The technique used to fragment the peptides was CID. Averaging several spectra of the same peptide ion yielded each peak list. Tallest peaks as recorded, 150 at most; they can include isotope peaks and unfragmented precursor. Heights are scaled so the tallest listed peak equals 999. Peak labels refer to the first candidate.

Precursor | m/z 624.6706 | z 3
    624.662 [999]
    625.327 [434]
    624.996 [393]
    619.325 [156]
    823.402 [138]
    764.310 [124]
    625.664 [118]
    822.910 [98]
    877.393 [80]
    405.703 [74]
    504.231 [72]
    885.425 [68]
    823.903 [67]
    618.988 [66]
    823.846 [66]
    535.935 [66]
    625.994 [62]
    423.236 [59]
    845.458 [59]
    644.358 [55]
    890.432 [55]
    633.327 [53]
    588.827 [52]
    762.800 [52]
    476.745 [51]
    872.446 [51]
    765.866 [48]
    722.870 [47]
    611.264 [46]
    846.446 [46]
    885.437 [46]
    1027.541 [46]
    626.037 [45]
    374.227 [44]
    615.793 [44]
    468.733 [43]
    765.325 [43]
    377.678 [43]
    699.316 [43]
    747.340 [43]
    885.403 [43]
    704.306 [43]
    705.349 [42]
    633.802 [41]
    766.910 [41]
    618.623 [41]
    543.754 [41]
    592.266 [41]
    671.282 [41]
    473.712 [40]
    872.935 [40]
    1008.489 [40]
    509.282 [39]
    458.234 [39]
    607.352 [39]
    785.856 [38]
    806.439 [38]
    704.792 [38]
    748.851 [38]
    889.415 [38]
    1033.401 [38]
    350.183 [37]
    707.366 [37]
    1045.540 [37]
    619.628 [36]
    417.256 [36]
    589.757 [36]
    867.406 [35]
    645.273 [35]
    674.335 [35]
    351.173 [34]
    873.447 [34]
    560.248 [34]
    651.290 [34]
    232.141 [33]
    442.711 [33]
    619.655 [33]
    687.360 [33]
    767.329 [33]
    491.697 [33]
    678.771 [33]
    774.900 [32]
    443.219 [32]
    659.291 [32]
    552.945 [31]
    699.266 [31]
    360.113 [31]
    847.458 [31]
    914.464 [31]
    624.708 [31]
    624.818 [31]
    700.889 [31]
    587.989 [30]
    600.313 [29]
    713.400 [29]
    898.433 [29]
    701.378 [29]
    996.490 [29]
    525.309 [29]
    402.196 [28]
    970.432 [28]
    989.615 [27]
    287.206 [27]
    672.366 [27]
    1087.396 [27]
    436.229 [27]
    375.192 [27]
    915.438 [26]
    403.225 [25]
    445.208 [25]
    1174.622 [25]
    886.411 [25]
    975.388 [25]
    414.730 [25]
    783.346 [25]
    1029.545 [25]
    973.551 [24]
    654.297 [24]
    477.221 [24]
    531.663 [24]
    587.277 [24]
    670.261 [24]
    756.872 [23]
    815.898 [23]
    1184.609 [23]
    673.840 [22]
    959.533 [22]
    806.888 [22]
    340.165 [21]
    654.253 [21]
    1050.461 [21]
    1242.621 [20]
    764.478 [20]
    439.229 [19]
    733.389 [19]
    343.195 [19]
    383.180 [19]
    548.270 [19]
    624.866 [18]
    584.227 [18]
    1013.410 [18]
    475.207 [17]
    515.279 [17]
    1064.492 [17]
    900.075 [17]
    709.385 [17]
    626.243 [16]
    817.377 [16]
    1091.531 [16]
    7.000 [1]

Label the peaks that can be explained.
y2+ +GR 232.141
y5+ +VLY 607.352
y7+ +HT 845.458
y7++ 423.236
y9+ +SL 1045.540
y12++ +NLQ 700.889
y14++ +DE 822.910
y15++ +V 872.446
b3+ +KVD 343.195
b6++ +ENL 350.183
b8+ +QS 914.464
b9+ +L 1027.541
b11++ +HT 633.327
y7-NH3++ 414.730
y13-NH3++ 756.872
b7-NH3++ 405.703
b12-H2O++ 673.840
b12-NH3++ 674.335
p-NH3+++ 618.988
p+++ 624.662
y14++ 13C 823.402
y14++ 13C2 823.903
y15++ 13C 872.935
y15++ 13C2 873.447

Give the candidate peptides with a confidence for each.
KVDENLQSLHTVLYGR
Conf.: 99%
Other candidates: none

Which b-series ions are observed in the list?
b3, b6, b8, b9 and b11.

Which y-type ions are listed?
y2, y5, y7, y9, y12, y14 and y15.

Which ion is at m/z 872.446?
The peak at m/z 872.446 is the ion y15++, which here means the last 15 residues (VDENLQSLHTVLYGR), charge 2+.